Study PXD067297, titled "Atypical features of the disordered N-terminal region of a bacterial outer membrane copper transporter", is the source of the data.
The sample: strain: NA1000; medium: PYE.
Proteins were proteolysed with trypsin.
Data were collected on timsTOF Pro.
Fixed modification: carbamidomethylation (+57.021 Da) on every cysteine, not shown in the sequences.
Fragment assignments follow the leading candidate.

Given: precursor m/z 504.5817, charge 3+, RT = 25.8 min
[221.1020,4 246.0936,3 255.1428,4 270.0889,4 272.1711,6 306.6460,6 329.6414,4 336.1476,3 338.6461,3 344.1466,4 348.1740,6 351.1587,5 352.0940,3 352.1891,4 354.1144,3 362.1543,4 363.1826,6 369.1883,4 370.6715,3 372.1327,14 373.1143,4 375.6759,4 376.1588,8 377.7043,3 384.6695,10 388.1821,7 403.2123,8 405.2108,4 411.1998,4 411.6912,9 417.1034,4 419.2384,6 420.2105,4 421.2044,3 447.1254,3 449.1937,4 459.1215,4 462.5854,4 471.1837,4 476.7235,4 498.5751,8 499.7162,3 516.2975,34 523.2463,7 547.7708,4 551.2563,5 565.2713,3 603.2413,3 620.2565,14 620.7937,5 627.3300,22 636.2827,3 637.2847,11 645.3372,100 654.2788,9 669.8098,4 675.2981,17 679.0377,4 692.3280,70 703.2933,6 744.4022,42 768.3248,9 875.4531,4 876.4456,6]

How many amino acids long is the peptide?
A total of 12 residues.

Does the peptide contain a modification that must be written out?
Modifications to report: none.

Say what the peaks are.
  645.3372 y5+
  744.4022 y6+
  516.2975 y4+
  627.3300 y5-H2O+
  620.2565 b5-NH3+
  372.1327 int. PCN
  637.2847 b5+
  384.6695 b6++
  768.3248 b6+
  498.5751 precursor-H2O+++
  376.1588 b6-NH3++
  403.2123 y3+
  523.2463 b4+
  272.1711 y2+
  620.7937 b10++
  255.1428 y2-NH3+
  875.4531 y7+

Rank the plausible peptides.
HKPCNMVELMPR
Probability: 0.99

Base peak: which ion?
The peak at m/z 645.3372 belongs to y5+, i.e. the last 5 residues (ELMPR), charge 1+.

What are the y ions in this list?
y2, y3, y4, y5, y6 and y7.